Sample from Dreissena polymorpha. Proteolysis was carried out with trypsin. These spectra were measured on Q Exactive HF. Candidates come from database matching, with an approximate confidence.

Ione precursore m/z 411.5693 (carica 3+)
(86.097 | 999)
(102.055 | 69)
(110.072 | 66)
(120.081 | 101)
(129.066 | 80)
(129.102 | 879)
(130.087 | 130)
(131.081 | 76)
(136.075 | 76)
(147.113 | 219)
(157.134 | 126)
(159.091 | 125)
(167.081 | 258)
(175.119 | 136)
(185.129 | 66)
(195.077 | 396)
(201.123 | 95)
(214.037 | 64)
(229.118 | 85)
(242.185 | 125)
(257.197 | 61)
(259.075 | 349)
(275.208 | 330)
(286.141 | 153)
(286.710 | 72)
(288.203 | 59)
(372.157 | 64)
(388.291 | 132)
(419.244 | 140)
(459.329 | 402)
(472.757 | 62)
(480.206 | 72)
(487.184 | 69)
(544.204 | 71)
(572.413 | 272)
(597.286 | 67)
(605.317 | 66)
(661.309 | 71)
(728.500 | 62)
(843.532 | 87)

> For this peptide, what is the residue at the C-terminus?
Lysine, written K.

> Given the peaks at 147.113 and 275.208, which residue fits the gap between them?
The peaks are 128.095 apart, matching lysine (K) with residue mass 128.095.

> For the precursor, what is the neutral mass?
1231.686 Da, from (m/z − 1.00728) × 3.

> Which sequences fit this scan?
1. EM(+15.99)LDGVLAIKK (confidence 0.99)

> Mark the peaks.
147.11 [y1], 275.21 [y2], 388.29 [y3], 459.33 [y4], 572.41 [y5], 286.71 [y5(2+)], 728.50 [y7], 843.53 [y8], 129.10 [y1-H2O], 130.09 [y1-NH3], 257.20 [y2-H2O], 259.08 [b2-H2O], 372.16 [b3-H2O], 487.18 [b4-H2O], 544.20 [b5-H2O], 597.29 [b6-CH4SO], 102.06 [a1], 157.13 [int(LA-CO)], 185.13 [int(LA)], 201.12 [int(LD-CO)], 229.12 [int(LD)], 242.19 [int(IK)], 286.14 [int(LDG)], 86.10 [imm. L/I]

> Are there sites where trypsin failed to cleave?
Cleavage did not occur after K10; the total is 1.